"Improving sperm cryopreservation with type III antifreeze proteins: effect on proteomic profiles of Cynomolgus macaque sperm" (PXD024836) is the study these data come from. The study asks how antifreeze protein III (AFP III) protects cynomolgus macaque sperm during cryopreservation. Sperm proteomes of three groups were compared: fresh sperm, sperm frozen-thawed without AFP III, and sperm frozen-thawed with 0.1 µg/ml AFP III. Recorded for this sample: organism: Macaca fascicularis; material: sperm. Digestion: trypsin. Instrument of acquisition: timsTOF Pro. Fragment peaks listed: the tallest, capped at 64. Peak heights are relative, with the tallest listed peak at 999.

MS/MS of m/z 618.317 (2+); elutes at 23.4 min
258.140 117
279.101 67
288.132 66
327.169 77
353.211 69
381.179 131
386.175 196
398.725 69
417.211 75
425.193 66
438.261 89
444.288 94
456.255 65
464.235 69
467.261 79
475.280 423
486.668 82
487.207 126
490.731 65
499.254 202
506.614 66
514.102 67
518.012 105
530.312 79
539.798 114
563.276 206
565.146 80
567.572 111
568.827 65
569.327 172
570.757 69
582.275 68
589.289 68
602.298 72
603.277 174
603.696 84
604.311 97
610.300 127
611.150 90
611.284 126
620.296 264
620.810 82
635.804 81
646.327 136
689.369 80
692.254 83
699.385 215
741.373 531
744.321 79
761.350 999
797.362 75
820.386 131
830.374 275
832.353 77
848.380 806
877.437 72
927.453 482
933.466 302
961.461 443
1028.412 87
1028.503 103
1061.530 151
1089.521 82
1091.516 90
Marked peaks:
* 258.140 = y2-17
* 381.179 = b6^2
* 386.175 = b3
* 417.211 = y7-17^2
* 475.280 = y4
* 499.254 = b4
* 646.327 = b5
* 744.321 = b6-17
* 761.350 = b6
* 820.386 = a7
* 830.374 = b7-18
* 848.380 = b7
* 933.466 = a8
* 961.461 = b8
* 1061.530 = y9-18
* 1089.521 = b9
Proposed sequence: RNDIFDSLQK, near certain
Theoretical neutral mass: 1234.6306 Da | Explained intensity: 46% | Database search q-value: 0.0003 | Observed mass: 1234.619 Da